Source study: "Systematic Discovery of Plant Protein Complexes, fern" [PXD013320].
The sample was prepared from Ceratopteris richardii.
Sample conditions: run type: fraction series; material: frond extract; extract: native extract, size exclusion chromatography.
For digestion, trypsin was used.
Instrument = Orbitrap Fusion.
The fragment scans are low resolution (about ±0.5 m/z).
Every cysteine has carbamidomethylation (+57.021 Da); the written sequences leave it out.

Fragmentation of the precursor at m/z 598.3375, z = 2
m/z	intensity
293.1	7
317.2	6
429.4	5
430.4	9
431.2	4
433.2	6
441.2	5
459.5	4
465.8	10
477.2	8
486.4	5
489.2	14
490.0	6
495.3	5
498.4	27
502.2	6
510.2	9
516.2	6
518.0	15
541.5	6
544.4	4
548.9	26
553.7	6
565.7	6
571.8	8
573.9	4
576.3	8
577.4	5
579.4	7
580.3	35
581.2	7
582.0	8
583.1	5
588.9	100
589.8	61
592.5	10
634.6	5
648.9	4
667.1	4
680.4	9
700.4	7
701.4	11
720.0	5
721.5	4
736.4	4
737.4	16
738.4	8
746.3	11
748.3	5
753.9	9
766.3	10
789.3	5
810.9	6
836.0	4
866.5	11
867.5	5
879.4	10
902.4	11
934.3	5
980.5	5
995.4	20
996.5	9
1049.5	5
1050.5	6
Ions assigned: y3 at 317.2; y4 at 430.4; y6 at 680.4; y7 at 737.4; y8 at 866.5; y9 at 995.4; y9^2 at 498.4; y10^2 at 548.9; b5 at 516.2; b7 at 766.3; b8 at 879.4; b10 at 1049.5; y9-H2O^2 at 489.2; b4-H2O at 441.2; b7-H2O at 748.3; parent-H2O^2 at 588.9; y8+i at 867.5; y9+i at 996.5
Proposed sequence: VTEEGHIIGLK (99%)
Elemental formula: C53H90N14O17
Calculated mass: 1194.6608 Da
Mass error: -0.3 ppm
Matched intensity: 43%
Bonds covered: 8 of 10
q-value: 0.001
Species: Ceratopteris richardii
Neutral mass: 1194.660 Da